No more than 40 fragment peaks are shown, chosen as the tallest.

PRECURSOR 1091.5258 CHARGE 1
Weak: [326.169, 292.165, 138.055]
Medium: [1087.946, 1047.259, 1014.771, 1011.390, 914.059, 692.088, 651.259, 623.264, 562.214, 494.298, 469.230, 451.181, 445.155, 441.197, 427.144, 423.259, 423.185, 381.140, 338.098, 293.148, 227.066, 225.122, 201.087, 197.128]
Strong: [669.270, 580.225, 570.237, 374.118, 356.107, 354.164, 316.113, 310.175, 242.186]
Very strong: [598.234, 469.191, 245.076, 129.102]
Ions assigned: 310.175: y2, 423.259: y3, 494.298: y4, 225.122: b2, 354.164: b3, 469.191: b4, 598.234: b5, 669.270: b6, 292.165: y2-H2O, 451.181: b4-H2O, 580.225: b5-H2O, 651.259: b6-H2O, 197.128: a2, 326.169: a3, 441.197: a4, 570.237: a5, 201.087: int. EA, 227.066: int. ED-H2O, 242.186: int. LK, 245.076: int. ED, 316.113: int. DEA, 356.107: int. EDE-H2O, 374.118: int. EDE, 445.155: int. EDEA
Leading candidate: [Gln->pyro-Glu]-QLEDEALKY (99%)
Error: +0.2 ppm | Bonds covered: 6 of 8 | Protein match: F-box/LRR-repeat protein 20 (FBXL20, Q96IG2) | Protein positions: 207-215 | Stretches of unproven order: Q1-L2, K8-Y9

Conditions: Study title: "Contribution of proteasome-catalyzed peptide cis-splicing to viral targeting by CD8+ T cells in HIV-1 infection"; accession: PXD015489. Sample source (organism): Homo sapiens. Sample details: strain: C8166; material: T cell line cells; treatment: uninfected; extract: HLA class I-bound peptides (W6/32 immunoprecipitation). No protease was used to prepare these peptides. Source instrument: Orbitrap Fusion Lumos.